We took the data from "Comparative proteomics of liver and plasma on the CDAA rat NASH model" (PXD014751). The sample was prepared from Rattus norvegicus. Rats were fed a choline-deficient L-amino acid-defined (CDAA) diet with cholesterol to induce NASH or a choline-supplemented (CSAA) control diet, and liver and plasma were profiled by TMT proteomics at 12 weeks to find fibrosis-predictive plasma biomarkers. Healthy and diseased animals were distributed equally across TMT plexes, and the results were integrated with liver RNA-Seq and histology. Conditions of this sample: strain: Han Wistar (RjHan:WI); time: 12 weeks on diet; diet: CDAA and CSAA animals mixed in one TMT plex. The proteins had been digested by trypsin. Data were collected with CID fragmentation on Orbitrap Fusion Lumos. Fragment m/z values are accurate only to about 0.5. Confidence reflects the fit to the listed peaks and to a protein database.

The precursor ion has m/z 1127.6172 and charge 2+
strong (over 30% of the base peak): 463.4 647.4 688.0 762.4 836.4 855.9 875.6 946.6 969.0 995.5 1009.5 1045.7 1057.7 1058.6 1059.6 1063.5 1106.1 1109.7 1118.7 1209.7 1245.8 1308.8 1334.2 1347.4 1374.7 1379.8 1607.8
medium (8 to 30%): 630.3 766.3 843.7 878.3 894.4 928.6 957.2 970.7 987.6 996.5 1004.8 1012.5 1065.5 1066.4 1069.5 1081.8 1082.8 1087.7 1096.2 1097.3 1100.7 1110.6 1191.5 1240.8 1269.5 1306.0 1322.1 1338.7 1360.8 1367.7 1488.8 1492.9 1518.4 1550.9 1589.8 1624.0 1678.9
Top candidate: (+229.16)-GGFSSTQDTVVALDALSK(+229.16) (prob. 0.99)
Theoretical neutral mass: 2253.2258 Da
Peak identities: y2 or a3 (463.4), y4 or b5-18 (647.4), b6 (766.3), y6 (875.6), b7 (894.4), y7-18 (928.6), y7 (946.6), b8 (1009.5), y8 (1045.7), b9 (1110.6), parent-18^2 (1118.7), b10 (1209.7), y10 (1245.8), b11 (1308.8), y11 (1360.8), b12 (1379.8), y12 (1488.8), b13 (1492.9), b14-18 or y13 (1589.8), b14 (1607.8), b15 (1678.9)